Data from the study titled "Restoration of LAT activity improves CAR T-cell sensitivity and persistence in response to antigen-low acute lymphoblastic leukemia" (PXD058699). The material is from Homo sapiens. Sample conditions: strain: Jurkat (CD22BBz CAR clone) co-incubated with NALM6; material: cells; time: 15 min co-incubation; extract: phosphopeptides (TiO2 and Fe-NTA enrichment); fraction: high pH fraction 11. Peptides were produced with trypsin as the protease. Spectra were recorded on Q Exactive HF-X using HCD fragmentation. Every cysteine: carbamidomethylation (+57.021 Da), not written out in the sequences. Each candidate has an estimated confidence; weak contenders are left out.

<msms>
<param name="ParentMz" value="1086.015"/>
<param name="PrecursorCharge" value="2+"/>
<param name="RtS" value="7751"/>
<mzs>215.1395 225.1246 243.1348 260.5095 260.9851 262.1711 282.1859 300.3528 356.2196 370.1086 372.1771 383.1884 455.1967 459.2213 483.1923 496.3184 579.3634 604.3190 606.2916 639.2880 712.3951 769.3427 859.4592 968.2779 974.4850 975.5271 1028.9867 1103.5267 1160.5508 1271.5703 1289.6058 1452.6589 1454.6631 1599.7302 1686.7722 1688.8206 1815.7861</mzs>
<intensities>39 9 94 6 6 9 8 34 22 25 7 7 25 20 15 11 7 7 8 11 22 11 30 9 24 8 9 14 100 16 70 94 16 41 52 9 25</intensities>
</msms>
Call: IEIESFYEGEDFSETLTR[Label:13C(6)] (very high)
Chemical formula: C90[13C]6H141N21O36 | Cleavages seen: 13 of 17 | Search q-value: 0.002 | Source protein: Endoplasmic reticulum chaperone BiP (HSPA5, P11021) | Protein positions: 307-324 | Species: Homo sapiens | Precursor neutral mass: 2170.015 Da | Stretches of unproven order: I1-E2, S13-E14, T15-L16, T17-R18
Fragment assignments:
282.1859: y2 +TR[Label:13C(6)]
496.3184: y4 +TL
712.3951: y6 +SE
859.4592: y7 +F
974.4850: y8 +D
1103.5267: y9 +E
1160.5508: y10 +G
1289.6058: y11 +E
1452.6589: y12 +Y
1599.7302: y13 +F
1686.7722: y14 +S
1815.7861: y15 +E
243.1348: b2 +IE
356.2196: b3 +I
1271.5703: y11-H2O
225.1246: b2-H2O
215.1395: a2
372.1771: internal-EIE